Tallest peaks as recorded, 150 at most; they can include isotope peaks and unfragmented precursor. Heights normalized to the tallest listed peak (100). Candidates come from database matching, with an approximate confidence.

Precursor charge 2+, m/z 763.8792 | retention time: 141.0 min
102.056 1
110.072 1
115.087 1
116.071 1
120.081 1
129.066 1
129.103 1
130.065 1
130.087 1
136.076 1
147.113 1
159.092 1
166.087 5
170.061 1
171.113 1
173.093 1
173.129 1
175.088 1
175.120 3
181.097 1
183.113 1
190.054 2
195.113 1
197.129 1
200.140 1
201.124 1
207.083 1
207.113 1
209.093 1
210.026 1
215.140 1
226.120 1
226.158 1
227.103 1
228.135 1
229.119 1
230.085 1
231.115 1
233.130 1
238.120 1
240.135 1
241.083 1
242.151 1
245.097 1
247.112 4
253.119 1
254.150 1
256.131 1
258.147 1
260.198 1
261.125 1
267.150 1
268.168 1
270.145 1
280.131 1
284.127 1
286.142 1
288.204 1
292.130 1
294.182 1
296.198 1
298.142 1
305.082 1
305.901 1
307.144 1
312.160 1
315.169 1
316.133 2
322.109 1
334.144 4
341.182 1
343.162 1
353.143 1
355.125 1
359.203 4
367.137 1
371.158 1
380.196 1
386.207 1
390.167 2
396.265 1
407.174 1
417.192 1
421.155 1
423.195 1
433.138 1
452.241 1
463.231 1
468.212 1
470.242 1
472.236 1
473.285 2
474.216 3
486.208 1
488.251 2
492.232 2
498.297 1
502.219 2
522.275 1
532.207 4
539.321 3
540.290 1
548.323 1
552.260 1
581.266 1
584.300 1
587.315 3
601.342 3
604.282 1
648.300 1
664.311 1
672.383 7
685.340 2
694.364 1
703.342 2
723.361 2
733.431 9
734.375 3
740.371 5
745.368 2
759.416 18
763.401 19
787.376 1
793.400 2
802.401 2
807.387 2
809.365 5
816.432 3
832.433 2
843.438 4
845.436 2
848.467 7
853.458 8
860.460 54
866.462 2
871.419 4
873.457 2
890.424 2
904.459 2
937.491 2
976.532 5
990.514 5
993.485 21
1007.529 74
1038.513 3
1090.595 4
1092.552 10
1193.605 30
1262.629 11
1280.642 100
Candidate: VM[+15.9949]SWFTSAQNAIR - confident
Formula: C67H103N19O20S
Monoisotopic mass: 1525.7347 Da
Share of listed intensity explained: 60%
Backbone bonds with an ion: 10 of 12
Peak identities: 120.081 F immonium, 159.092 W immonium, 175.120 y1+, 183.113 b2-CH4SO+, 247.112 b2+, 270.145 b3-CH4SO+, 288.204 y2+, 316.133 b3-H2O+, 334.144 b3+, 421.155 internal M[+15.9949]SW, 473.285 y4+, 502.219 b4-H2O+, 601.342 y5+, 672.383 y6+, 759.416 y7+, 843.438 y8-NH3+, 860.460 y8+, 1007.529 y9+, 1193.605 y10+, 1262.629 y11-H2O+, 1280.642 y11+

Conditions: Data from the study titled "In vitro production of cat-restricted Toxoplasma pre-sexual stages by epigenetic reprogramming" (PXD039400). Species listed for the study: Homo sapiens and Toxoplasma gondii RH. Experimental condition: strain: RH AP2XII-1 mAID / AP2XI-2 mAID; material: infected human foreskin fibroblast cells; genotype: AP2XII-1 and AP2XI-2 conditional double knockdown (auxin-inducible degron); treatment: indole-3-acetic acid (AP2 depletion); time: 48 h; medium: DMEM with 10% fetal bovine serum. Proteins were proteolysed with trypsin. Mass spectrometer used: Q Exactive HF.